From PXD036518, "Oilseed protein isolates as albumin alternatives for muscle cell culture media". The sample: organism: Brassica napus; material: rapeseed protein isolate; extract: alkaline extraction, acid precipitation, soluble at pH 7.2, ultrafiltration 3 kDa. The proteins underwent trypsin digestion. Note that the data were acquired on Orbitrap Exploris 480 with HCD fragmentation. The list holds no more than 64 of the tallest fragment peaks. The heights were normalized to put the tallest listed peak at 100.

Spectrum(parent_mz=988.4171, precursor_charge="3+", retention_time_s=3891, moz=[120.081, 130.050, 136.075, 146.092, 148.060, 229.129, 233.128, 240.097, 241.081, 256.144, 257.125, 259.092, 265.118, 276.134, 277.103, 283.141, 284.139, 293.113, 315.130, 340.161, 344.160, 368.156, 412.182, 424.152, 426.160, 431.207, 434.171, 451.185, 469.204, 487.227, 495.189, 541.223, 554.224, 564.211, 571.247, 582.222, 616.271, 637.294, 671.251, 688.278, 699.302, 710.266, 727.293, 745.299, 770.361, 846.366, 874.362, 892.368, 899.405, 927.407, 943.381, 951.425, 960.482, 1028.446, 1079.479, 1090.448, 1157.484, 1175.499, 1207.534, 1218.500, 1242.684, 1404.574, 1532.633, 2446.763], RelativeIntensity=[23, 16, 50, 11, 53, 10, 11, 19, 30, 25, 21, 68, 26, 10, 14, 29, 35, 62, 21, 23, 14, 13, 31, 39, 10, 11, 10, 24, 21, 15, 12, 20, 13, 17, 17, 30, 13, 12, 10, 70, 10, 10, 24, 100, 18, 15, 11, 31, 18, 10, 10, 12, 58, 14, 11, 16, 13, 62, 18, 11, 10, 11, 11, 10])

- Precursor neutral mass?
  Multiplying (m/z − 1.00728) by 3 gives a neutral mass of 2962.229 Da.

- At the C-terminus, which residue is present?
  Glutamate, symbol E.

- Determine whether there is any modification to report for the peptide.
  No, none to report.

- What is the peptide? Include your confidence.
  YEMASPYTFQGEQQQPWFGPGQEEE - confident, 99%

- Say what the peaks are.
  745.299  y7
688.278  y6
259.092  y2-H2O
293.113  b2
1175.499  y10
148.060  y1
136.075  imm. Y
424.152  b3
284.139  internal PW
412.182  internal YTF
892.368  y8
582.222  b5
283.141  internal PGQ
265.118  a2
256.144  internal PW-CO
727.293  y7-H2O
340.161  internal GPGQ
120.081  imm. F
315.130  internal QGE
257.125  internal QQ
541.223  internal PGQEE
564.211  b5-H2O
130.050  y1-H2O
1090.448  b9
277.103  y2
1157.484  y10-H2O
554.224  a5
637.294  internal PYTFQ
495.189  b4
1218.500  b10
874.362  y8-H2O
1532.633  b13
1404.574  b12
431.207  internal PWF
943.381  b8
276.134  internal FQ
229.129  internal QQ-CO
671.251  y6-NH3

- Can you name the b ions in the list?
  b2, b3, b4, b5, b8, b9, b10, b12 and b13.

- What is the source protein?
  Cupin type-1 domain-containing protein (HID58_002836, A0ABQ8ENE9, Brassica napus), residues 342 to 366 (shared; other genes: 2).